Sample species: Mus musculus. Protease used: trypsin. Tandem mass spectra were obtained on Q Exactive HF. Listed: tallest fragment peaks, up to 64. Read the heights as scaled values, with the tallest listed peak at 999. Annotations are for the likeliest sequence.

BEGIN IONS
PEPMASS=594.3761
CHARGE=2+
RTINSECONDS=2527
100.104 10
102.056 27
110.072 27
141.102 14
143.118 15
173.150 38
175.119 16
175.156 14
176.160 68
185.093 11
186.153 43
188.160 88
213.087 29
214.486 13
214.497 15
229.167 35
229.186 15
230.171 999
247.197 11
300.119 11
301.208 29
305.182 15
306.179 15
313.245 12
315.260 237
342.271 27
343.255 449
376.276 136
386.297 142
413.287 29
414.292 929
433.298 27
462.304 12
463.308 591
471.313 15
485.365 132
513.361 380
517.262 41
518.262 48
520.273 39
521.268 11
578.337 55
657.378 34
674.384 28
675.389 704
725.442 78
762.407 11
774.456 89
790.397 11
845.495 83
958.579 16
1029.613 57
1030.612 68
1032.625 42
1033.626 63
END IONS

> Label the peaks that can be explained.
376.276 y1 +K(tmt), 463.308 y2 +S, 578.337 y3 +D, 675.389 y4 +P, 774.456 y5 +V, 845.495 y6 +A, 343.255 b1 +(tmt)-L, 414.292 b2 +A, 513.361 b3 +V, 725.442 b5 +PD, 657.378 y4-H2O, 315.260 a1, 386.297 a2, 485.365 a3, 185.093 PD-CO internal, 213.087 PD internal, 300.119 PDS internal, 230.171 intact tag

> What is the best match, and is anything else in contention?
(tmt)-LAVPDSK(tmt) (confidence 0.99)

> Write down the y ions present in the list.
y1, y2, y3, y4, y5 and y6.

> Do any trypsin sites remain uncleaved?
Count: 0.

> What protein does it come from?
Smoothelin-like protein 1 (Smtnl1, Q99LM3), residues 429 to 435.